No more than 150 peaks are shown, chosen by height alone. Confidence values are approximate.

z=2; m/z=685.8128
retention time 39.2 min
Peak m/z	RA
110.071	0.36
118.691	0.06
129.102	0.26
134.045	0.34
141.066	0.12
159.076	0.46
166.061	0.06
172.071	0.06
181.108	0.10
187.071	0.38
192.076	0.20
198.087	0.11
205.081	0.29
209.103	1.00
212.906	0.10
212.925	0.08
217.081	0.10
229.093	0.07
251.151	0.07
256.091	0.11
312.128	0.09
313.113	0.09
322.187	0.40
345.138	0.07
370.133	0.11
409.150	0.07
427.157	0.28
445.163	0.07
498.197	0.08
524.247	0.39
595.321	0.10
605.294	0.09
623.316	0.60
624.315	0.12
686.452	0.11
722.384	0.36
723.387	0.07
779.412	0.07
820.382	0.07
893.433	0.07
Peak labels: 134.045 is y1 +D, 205.081 is y2 +A, 209.103 is b2 +AH, 322.187 is b3 +L, 524.247 is b5 +SD, 623.316 is b6 +V, 722.384 is b7 +V, 779.412 is b8 +G, 187.071 is y2-H2O, 181.108 is a2, 595.321 is a6, 141.066 is int. GT-H2O, 159.076 is int. GT, 172.071 is int. GGG, 217.081 is int. TD, 229.093 is int. GGGG, 251.151 is int. HL, 345.138 is int. GTDA, 110.071 is imm. H, 624.315 is b6 M+1, 723.387 is b7 M+1
Call: AHLSDVVGGGGTDAD
Confidence in the match: firm
Modified residues: none; Calculated mass: 1369.6110 Da; Error: +0.0 ppm; Bonds covered: 8 of 14; Residues the ladder does not order: A1-H2, S4-D5, G9-D13

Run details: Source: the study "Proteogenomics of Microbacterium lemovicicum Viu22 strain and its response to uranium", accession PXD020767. Taxon: Microbacterium sp. LEw-1055. Proteins separated by SDS-PAGE, bands sliced and digested with trypsin; peptides analysed by nanoLC-MS/MS on a Q Exactive HF with a 180-min gradient. Recorded for this sample: strain: Viu22. Proteolysis was carried out with trypsin. Spectra from Q Exactive HF.